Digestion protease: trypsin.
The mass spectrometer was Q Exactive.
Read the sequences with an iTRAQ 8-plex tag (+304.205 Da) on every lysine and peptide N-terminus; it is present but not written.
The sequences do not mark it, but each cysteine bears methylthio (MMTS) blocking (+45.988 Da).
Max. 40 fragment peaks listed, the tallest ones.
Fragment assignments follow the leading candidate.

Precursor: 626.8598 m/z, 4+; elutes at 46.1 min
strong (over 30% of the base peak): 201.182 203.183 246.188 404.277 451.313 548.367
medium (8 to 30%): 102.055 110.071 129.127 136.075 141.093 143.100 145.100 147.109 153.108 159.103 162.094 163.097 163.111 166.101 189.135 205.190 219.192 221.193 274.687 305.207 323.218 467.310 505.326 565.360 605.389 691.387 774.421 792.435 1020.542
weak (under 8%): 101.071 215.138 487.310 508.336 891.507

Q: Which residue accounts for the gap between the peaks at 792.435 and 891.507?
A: The separation is 99.072, consistent with valine (V) at residue mass 99.068.

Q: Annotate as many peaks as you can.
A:
- 451.313: y(1)
- 548.367: y(2)
- 274.687: y(2)++
- 404.277: b(1)
- 505.326: b(2)
- 691.387: b(4)
- 792.435: b(5)
- 891.507: b(6)
- 1020.542: b(7)
- 487.310: b(2)-H2O
- 774.421: b(5)-H2O
- 102.055: imm E

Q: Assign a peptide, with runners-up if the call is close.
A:
1. VTADTVEIEFKDPK (99%)

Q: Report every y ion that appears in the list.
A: y1 and y2.

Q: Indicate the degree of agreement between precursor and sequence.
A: By calculation the m/z is 626.8648, which means an error of -8.0 ppm.

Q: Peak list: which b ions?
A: b1, b2, b4, b5, b6 and b7.